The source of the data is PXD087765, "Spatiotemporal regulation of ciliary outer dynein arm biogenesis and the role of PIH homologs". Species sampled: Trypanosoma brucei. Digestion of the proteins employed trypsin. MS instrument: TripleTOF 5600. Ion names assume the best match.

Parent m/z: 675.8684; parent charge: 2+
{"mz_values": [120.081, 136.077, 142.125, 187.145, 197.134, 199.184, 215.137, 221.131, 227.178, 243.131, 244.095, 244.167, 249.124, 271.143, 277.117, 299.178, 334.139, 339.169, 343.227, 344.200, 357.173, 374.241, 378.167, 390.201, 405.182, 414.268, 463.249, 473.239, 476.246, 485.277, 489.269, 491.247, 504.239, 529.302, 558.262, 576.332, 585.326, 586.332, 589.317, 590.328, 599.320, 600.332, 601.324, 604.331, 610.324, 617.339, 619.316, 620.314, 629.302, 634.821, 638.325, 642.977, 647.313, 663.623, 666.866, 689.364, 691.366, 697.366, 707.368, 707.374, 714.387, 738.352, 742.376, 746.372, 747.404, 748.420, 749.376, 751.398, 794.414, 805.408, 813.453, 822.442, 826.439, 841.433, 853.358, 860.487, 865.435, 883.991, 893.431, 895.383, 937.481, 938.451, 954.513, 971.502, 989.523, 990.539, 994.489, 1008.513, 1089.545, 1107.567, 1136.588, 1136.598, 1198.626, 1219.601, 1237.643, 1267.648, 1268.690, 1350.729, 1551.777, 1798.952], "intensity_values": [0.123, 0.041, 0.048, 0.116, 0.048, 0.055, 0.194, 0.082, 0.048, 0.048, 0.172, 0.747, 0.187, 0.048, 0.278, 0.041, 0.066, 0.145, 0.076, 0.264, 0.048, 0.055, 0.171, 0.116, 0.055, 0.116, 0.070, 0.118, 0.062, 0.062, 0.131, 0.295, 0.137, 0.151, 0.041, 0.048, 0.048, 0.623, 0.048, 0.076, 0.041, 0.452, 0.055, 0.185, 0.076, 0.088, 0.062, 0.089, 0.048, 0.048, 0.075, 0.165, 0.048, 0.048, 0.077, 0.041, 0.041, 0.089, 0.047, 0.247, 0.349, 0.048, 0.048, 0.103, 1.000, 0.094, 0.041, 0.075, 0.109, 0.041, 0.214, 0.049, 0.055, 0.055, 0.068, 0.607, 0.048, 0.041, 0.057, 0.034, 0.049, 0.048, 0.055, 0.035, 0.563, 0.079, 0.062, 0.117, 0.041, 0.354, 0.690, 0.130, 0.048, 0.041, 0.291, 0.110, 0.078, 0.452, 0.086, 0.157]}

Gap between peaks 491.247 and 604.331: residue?
The distance between the peaks is 113.084, which fits the residue mass of leucine or isoleucine (L/I), 113.084.

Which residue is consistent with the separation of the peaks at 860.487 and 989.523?
Here the gap is 129.036, a match for glutamate (E) with its residue mass of 129.043.

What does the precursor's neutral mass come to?
1349.722 Da, where the mass equals 2 times (m/z − 1.00728).

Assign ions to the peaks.
244.167 = y2 +PK; 343.227 = y3 +V; 414.268 = y4 +A; 529.302 = y5 +D; 600.332 = y6 +A; 747.404 = y7 +F; 860.487 = y8 +L; 989.523 = y9 +E; 1136.598 = y10 +F; 1237.643 = y11 +T; 619.316 = y11++; 215.137 = b2 +IT; 491.247 = b4 +FE; 604.331 = b5 +L; 751.398 = b6 +F; 822.442 = b7 +A; 937.481 = b8 +D; 1008.513 = b9 +A; 1107.567 = b10 +V; 971.502 = y9-H2O; 1219.601 = y11-H2O; 610.324 = y11-H2O++; 197.134 = b2-H2O; 344.200 = b3-H2O; 473.239 = b4-H2O; 586.332 = b5-H2O; 1089.545 = b10-H2O; 187.145 = a2; 463.249 = a4; 576.332 = a5; 666.866 = precursor-H2O++; 1350.729 = precursor; 221.131 = int(TF-CO); 243.131 = int(EL); 249.124 = int(TF); 277.117 = int(FE); 334.139 = int(FAD); 357.173 = int(ADAV); 378.167 = int(TFE); 390.201 = int(FEL); 120.081 = imm(F); 748.420 = y7 isotope; 990.539 = y9 isotope

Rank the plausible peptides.
ITFELFADAVPK (very high)

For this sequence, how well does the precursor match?
The computed m/z is 675.8688; the error is therefore -0.6 ppm.